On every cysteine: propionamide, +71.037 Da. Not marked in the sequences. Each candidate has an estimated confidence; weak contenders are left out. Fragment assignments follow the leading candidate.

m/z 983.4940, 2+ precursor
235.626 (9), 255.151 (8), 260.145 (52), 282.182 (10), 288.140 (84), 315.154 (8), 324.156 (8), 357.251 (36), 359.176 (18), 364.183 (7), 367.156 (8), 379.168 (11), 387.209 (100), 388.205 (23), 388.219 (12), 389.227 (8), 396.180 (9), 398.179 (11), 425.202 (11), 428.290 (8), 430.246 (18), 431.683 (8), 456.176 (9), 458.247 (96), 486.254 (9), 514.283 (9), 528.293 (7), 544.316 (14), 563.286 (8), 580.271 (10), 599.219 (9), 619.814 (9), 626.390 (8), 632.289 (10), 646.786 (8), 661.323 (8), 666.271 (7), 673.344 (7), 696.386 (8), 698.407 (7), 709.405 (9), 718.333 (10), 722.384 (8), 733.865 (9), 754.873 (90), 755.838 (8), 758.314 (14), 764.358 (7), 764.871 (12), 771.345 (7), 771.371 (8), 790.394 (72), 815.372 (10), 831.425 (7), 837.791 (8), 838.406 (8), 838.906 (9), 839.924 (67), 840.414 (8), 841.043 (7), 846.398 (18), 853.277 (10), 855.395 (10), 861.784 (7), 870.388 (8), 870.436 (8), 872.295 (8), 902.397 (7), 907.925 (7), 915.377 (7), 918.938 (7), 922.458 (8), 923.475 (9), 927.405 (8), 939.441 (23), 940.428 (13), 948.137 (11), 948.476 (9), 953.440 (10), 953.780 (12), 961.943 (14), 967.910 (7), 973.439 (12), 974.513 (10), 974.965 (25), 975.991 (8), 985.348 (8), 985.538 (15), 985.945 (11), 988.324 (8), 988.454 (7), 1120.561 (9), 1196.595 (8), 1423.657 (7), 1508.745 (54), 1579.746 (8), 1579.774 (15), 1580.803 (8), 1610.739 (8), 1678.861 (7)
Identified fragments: a2+ 260.145, b2+ 288.140, y3+ 357.251, b3+ 387.209, a4+ 430.246, b4+ 458.247, y13++ 754.873, b7+ 771.371, y14++ 790.394, y15-NH3++ 831.425, y15++ 839.924, y7+ 846.398, b8+ 870.436, parent-NH3++ 974.965, b10+ 1120.561, b12+ 1423.657, y13+ 1508.745, y14+ 1579.774, y15+ 1678.861
Best candidate: CIVAPDTVIHCEGEPIK [high]
Chemical formula: C85H140N22O27S2
Monoisotopic mass: 1964.9700 Da
Share of listed intensity explained: 50%
Cleavages seen: 8 of 16
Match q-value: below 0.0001
From protein: Transitional endoplasmic reticulum ATPase (VCP, P55072)
Protein positions: 174-190
Protein's organism: Homo sapiens

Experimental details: Source species: Homo sapiens. Conditions of this sample: material: cerebral cortex; clinical group: chronic traumatic encephalopathy; extract: sarkosyl-insoluble fraction. Peptides were generated by digestion with trypsin. MS used: timsTOF Pro.